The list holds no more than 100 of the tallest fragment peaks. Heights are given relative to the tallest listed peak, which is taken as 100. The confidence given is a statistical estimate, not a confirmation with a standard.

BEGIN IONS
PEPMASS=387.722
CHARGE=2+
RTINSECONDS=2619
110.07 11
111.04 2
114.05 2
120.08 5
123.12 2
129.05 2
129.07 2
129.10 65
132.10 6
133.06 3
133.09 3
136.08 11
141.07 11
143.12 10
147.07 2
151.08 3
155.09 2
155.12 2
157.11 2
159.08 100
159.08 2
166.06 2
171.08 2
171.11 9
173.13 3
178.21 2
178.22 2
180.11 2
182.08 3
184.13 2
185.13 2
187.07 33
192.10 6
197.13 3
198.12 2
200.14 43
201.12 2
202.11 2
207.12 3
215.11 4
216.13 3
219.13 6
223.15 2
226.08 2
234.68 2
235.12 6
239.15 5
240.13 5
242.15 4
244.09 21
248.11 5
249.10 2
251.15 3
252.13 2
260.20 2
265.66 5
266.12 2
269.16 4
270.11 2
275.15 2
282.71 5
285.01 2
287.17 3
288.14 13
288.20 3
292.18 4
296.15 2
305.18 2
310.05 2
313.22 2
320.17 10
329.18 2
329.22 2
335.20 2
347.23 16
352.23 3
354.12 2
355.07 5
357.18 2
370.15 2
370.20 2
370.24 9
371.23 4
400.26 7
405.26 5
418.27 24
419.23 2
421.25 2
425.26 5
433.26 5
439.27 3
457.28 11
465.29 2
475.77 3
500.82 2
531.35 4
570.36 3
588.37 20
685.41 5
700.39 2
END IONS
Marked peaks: {"y1": 132.10, "y2": 219.13, "y3": 347.23, "y4": 418.27, "y5": 531.35, "y6": 588.37, "b2": 187.07, "b3": 244.09, "b4": 357.18, "y2-H2O": 201.12, "y3-H2O": 329.22, "y4-H2O": 400.26, "y6-H2O": 570.36, "b3-H2O": 226.08, "a2": 159.08, "a4": 329.18, "int(AGL)": 242.15, "int(AKS-H2O)": 269.16, "int(AKS)": 287.17, "int(LAK)": 313.22, "int(GLAK)": 370.24}
Rank 1: DAGLAKSI (high)
Monoisotopic mass: 773.4283 Da
Share of listed intensity explained: 41%
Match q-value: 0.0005
Precursor neutral mass: 773.429 Da

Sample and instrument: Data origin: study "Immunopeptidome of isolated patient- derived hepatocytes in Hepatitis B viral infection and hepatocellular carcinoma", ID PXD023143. The biological material was derived from Homo sapiens. The sample: extract: HLA-I bound peptides (immunoprecipitation). Digestion protocol: none (no protease). Measured on Orbitrap Fusion Lumos (HCD).